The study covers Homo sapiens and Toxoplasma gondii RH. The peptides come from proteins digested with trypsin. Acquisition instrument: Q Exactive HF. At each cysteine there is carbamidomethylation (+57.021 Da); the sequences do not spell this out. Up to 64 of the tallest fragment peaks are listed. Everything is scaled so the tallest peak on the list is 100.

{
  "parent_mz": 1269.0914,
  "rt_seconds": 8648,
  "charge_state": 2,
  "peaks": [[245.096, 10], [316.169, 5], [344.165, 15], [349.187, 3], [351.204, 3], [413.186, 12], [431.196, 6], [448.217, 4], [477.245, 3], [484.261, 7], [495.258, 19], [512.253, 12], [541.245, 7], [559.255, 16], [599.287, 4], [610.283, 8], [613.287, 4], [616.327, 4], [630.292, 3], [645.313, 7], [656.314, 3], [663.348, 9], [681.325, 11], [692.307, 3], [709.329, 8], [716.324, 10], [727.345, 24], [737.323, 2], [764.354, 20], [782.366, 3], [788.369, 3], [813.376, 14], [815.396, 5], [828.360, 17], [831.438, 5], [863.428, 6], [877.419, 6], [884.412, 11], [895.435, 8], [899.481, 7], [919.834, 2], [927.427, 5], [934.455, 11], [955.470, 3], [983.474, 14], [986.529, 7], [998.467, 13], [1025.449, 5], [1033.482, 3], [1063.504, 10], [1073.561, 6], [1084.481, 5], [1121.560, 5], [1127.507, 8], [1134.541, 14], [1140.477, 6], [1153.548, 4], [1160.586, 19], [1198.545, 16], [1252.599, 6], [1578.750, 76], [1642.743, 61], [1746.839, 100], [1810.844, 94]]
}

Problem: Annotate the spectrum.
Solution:
* 351.204 = y3
* 495.258 = y5
* 610.283 = y6
* 681.325 = y7
* 828.360 = y8
* 927.427 = y9
* 998.467 = y10
* 1127.507 = y11
* 1198.545 = y12
* 1642.743 = y16
* 1810.844 = y18
* 413.186 = b4
* 512.253 = b5
* 599.287 = b6
* 727.345 = b7
* 895.435 = b9
* 477.245 = y5-H2O
* 863.428 = y9-CH4SO
* 1063.504 = y11-CH4SO
* 1134.541 = y12-CH4SO
* 764.354 = y15-H2O(2+)
* 1578.750 = y16-CH4SO
* 1746.839 = y18-CH4SO
* 349.187 = b4-CH4SO
* 663.348 = b7-CH4SO
* 709.329 = b7-H2O
* 831.438 = b9-CH4SO
* 877.419 = b9-H2O
* 484.261 = a5
* 245.096 = int. PM[+15.9949]
* 316.169 = int. PAF
* 344.165 = int. PM[+15.9949]V
* 431.196 = int. PM[+15.9949]VS
* 559.255 = int. PM[+15.9949]VSQ

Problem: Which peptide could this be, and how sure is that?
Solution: PAPM[+15.9949]VSQPAPAFEAEAVM[+15.9949]ADGSFGK
ID confidence: secure, 99%

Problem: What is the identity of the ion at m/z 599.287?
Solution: The ion at m/z 599.287 is b6, corresponding to the first 6 residues (PAPMVS), charge 1+.

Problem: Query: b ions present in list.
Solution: b4, b5, b6, b7 and b9.

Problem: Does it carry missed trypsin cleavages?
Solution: No.